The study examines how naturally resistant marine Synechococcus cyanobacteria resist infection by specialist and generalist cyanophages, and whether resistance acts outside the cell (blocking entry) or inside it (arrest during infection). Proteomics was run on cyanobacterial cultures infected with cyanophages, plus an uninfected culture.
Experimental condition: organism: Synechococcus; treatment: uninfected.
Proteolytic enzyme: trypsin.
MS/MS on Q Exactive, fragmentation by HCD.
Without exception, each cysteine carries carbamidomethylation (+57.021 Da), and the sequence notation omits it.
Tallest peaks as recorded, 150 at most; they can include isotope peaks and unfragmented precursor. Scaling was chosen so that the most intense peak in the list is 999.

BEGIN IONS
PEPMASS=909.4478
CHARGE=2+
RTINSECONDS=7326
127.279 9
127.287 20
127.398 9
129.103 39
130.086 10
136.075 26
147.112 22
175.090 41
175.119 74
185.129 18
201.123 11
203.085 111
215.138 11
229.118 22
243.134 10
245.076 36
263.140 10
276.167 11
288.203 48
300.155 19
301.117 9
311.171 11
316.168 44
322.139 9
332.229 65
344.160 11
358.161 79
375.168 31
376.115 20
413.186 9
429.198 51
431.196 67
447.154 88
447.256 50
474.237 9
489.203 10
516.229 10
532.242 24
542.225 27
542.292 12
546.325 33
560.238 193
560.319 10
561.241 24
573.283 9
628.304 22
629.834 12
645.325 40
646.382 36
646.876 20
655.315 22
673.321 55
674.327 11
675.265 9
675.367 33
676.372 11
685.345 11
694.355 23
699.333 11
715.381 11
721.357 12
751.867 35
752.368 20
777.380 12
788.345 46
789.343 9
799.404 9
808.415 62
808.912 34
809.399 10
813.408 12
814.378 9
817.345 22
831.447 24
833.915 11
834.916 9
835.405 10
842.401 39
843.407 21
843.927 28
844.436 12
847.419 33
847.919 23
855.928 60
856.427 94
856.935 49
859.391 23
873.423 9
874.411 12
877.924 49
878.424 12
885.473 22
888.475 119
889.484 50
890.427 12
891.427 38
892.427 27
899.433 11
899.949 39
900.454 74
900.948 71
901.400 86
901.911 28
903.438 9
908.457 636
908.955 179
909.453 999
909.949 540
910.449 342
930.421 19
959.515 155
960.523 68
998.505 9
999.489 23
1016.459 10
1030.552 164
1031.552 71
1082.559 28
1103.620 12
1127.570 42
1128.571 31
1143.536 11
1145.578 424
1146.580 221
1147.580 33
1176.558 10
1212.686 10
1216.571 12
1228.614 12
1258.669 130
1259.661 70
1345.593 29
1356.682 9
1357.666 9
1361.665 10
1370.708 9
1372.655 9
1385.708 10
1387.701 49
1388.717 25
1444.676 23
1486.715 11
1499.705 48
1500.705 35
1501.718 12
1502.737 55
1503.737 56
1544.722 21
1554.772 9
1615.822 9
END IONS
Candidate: MAIDEIN[Deamidated]AAGGVEVDGKK
Certainty: 0.99
Close rivals: none close
Elemental formula: C76H128N20O29S
Calculated mass: 1816.8877 Da
Mass error: -3.6 ppm
Explained intensity: 68%
Cleavages seen: 15 of 17
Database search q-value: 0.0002
Stretches of unproven order: G11-V12, G16-K17
Annotated peaks:
909.453 → prec 2+
909.949 → prec 2+ 13C
1145.578 → y12
910.449 → prec 2+ 13C2
1146.580 → y12 13C
560.238 → b5
1030.552 → y11
959.515 → y10
1258.669 → y13
888.475 → y9
203.085 → b2
358.161 → internal IDE
900.454 → prec-H2O 2+
900.948 → prec-H2O 2+ 13C
1031.552 → y11 13C
1259.661 → y13 13C
960.523 → y10 13C
431.196 → b4
332.229 → y3
808.415 → y16 2+
1503.737 → y15 13C
673.321 → b6
1502.737 → y15
429.198 → internal AIDE
889.484 → y9 13C
447.256 → y4
1387.701 → y14
788.345 → b7
316.168 → b3
1127.570 → y12-H2O
175.090 → a2
645.325 → a6
129.103 → y1-H2O
245.076 → internal DE
751.867 → y15 2+
808.912 → y16 2+ 13C
1147.580 → y12 13C2
675.367 → y6
546.325 → y5
1128.571 → y12-H2O 13C
843.927 → y17 2+
542.225 → b5-H2O
1388.717 → y14 13C
561.241 → b5 13C
532.242 → a5
831.447 → y8
859.391 → b8
694.355 → y14 2+
147.112 → y1
229.118 → internal ID
655.315 → b6-H2O
752.368 → y15 2+ 13C
300.155 → internal AID
930.421 → b9
185.129 → internal AI
629.834 → y13 2+
844.436 → y17 2+ 13C
215.138 → internal EI-CO
201.123 → internal ID-CO
685.345 → y14-H2O 2+
1143.536 → b12
674.327 → b6 13C
676.372 → y6 13C
243.134 → internal EI
130.086 → y1-NH3
799.404 → y16-H2O 2+
1615.822 → y16
413.186 → b4-H2O
789.343 → b7 13C